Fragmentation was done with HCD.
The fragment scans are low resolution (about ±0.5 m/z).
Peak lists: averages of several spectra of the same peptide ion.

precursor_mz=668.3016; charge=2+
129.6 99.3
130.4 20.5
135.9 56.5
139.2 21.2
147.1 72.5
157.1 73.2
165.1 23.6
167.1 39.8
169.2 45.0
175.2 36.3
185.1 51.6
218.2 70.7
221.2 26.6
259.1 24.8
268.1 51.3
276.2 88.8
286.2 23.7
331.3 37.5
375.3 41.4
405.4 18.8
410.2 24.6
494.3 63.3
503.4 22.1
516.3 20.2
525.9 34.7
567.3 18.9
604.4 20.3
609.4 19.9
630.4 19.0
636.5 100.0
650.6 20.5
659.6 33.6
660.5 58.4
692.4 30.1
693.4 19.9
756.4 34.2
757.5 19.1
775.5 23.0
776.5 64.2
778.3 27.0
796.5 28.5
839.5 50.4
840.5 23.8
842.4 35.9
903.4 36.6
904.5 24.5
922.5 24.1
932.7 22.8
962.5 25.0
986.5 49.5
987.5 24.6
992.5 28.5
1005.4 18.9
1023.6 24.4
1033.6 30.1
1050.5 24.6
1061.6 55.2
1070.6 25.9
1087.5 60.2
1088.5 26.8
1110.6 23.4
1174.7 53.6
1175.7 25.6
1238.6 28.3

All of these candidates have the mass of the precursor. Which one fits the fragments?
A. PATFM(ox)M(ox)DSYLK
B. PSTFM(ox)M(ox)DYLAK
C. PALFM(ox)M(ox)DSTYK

Chosen: B (PSTFM(ox)M(ox)DYLAK).

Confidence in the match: 99%
Ions assigned: y1 147.1, y2 218.2, y3 331.3, y4 494.3, y5 609.4, y6 756.4, y7 903.4, y8 1050.5, y8++ 525.9, y10 1238.6, b2 185.1, b3 286.2, b7 842.4, b8 1005.4, y9-H2O++ 567.3, b2-H2O 167.1, b3-H2O 268.1, a2 157.1, prec-H2O++ 659.6, immonium Y 135.9, y6 M+1 757.5, y7 M+1 904.5